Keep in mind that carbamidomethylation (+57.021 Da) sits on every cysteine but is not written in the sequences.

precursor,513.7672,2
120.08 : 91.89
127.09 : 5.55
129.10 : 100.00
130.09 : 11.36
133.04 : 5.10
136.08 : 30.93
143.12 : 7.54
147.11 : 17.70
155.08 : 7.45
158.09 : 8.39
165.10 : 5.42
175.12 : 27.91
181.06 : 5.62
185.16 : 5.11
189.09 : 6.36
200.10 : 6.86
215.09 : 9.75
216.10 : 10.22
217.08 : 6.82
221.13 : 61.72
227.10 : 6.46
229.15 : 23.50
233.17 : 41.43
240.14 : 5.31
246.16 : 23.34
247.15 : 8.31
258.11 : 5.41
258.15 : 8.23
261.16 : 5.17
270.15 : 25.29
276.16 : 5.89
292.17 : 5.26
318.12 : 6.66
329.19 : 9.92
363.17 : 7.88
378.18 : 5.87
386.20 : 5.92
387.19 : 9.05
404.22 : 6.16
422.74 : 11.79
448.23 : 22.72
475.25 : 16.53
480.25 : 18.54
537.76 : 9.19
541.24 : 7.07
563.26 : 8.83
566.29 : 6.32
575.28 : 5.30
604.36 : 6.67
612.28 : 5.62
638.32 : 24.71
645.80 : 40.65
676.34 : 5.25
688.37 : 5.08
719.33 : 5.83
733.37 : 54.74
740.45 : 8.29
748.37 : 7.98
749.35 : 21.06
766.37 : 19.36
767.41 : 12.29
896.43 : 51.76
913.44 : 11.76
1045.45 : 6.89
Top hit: LFQYAQEK
Assignment confidence: 0.99
Modified residues: none
Calculated mass: 1025.5182 Da
Error: +1.6 ppm
Bonds covered: 7 of 7
Residues the ladder does not order: none
Marked peaks:
* 120.08 = immonium F
* 129.10 = y1-H2O
* 130.09 = y1-NH3
* 136.08 = immonium Y
* 147.11 = y1
* 200.10 = int AQ
* 233.17 = a2
* 258.11 = int QE
* 258.15 = y2-H2O
* 261.16 = b2
* 276.16 = y2
* 363.17 = int QYA
* 386.20 = y3-H2O
* 387.19 = y3-NH3
* 404.22 = y3
* 475.25 = y4
* 638.32 = y5
* 733.37 = b6-H2O
* 748.37 = y6-H2O
* 749.35 = y6-NH3
* 766.37 = y6
* 896.43 = y7-NH3
* 913.44 = y7

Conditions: The analysed material came from Sporothrix sp. Enzymatic digestion was performed using trypsin. Measured on Orbitrap Exploris 480 (HCD).